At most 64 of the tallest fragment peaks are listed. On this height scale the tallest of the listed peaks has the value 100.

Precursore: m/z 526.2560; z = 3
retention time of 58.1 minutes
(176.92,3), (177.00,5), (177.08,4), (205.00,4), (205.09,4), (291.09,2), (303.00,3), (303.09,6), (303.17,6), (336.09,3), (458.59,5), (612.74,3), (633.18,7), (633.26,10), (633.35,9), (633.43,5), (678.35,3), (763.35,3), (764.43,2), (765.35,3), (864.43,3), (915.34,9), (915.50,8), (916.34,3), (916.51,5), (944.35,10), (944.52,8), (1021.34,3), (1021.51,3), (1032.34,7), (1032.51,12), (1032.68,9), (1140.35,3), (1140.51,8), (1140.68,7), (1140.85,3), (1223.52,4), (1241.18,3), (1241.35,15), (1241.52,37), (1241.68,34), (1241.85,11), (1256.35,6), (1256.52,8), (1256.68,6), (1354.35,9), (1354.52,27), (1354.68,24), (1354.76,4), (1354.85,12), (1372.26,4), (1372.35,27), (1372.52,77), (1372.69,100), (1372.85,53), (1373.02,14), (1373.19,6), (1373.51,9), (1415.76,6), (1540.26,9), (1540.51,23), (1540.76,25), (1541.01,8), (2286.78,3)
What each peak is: 303.09 = y(2), 633.26 = y(5), 1140.51 = y(10), 1241.52 = y(11), 1372.69 = y(12), 205.00 = b(2), 336.09 = b(3), 944.35 = b(9), 1021.51 = y(9)-H2O, 1223.52 = y(11)-H2O, 1354.52 = y(12)-H2O, 1256.52 = b(12)-H2O, 177.00 = a(2)
Proposed sequence: GFMTTVHAVTNDQR
Match probability: 85%
Chemical formula: C66H105N21O22S
Theoretical neutral mass: 1575.7464 Da
Mass error: -0.1 ppm
Backbone bonds with an ion: 5 of 13
Protein match: Glyceraldehyde-3-phosphate dehydrogenase (gap, A0AAE2EJ88)
Protein positions: 172-185
Order not shown by the fragments: G1-F2, T5-V9, T10-D12, Q13-R14

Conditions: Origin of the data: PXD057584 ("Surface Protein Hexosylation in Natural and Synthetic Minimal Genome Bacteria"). The study's record names Mycoplasmoides genitalium G37 and Mycoplasma mycoides subsp. capri str. GM12. Recorded for this sample: strain: JCVI-Syn3A; material: membrane-enriched cell fraction; genotype: synthetic minimal genome; medium: SP4 medium with 3 mg/mL maltose; time: stationary phase; extract: trypsin/Lys-C digest, C18 cleanup. Proteolytic enzyme: trypsin. Measurements were performed with LTQ Orbitrap Velos Pro as the instrument. Fragment m/z values are accurate only to about 0.5.